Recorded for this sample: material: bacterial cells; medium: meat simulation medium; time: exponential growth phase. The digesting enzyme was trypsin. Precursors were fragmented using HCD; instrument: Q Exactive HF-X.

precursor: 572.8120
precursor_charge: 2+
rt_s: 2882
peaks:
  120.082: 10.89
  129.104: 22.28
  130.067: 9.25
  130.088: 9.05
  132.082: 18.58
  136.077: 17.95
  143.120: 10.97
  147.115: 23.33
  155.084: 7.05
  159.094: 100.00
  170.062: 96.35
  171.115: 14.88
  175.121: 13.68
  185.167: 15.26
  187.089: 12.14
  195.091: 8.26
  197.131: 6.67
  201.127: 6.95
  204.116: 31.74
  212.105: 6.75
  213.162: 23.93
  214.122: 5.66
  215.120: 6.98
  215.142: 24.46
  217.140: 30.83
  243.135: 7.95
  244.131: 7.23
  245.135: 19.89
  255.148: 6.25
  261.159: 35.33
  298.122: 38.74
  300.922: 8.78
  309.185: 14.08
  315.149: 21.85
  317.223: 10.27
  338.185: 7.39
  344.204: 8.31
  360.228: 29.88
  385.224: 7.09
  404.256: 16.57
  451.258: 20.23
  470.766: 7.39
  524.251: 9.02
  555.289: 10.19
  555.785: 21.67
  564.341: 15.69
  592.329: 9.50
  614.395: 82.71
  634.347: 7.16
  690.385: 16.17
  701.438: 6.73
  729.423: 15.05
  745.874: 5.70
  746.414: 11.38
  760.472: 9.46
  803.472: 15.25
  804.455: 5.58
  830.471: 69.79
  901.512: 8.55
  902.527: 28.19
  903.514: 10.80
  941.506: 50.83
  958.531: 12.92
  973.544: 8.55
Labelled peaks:
* 147.115 = y1+ +K
* 317.223 = y3+ +GI
* 404.256 = y4+ +S
* 614.395 = y6+ +PL
* 729.423 = y7+ +D
* 830.471 = y8+ +T
* 958.531 = y9+ +Q
* 315.149 = b2+ +WQ
* 129.104 = y1-H2O+
* 130.088 = y1-NH3+
* 941.506 = y9-NH3+
* 470.766 = y9-H2O++
* 298.122 = b2-NH3+
* 159.094 = imm. W
Plausible peptides:
  WQTDPLSGIK (99%)
PTMs: none
Matched intensity: 39%
Bond coverage: 7 of 9
Order not fixed by the main ion series: P5-L6, G8-I9